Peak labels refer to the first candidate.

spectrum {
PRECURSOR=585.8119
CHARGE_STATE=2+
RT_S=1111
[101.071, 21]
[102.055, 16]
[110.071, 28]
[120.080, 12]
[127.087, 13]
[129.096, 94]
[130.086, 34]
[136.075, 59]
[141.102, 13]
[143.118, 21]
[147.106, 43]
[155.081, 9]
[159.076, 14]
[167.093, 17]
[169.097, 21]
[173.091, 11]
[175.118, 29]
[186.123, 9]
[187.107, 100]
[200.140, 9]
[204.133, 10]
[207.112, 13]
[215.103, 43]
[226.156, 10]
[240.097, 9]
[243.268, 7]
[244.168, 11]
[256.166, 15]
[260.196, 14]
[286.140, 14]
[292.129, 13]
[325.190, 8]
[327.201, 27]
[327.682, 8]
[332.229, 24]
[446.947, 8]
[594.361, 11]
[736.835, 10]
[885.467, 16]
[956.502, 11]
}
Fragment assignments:
- 101.07: Imm-Q
- 136.08: Imm-Y
- 186.12: y1-H2O
- 187.11: a2
- 204.13: y1
- 215.10: b2
- 286.14: b3
- 332.23: y2
- 594.36: y4
- 885.47: y6
- 956.50: y7
Possible peptides: {"DVAYQYVKK(cam)": 0.45}
Neutral mass: 1169.609 Da

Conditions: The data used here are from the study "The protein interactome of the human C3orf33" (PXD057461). The sample is from Homo sapiens. The sample: strain: U2OS; material: cells; genotype: stable expression of 3xFlag-tagged C3orf33; treatment: anti-Flag affinity purification; medium: DMEM high glucose with 10% FBS; extract: anti-Flag bead eluate (3xFlag peptide competition). The protein sample was treated with trypsin for digestion. Tandem mass spectra were obtained on Q Exactive.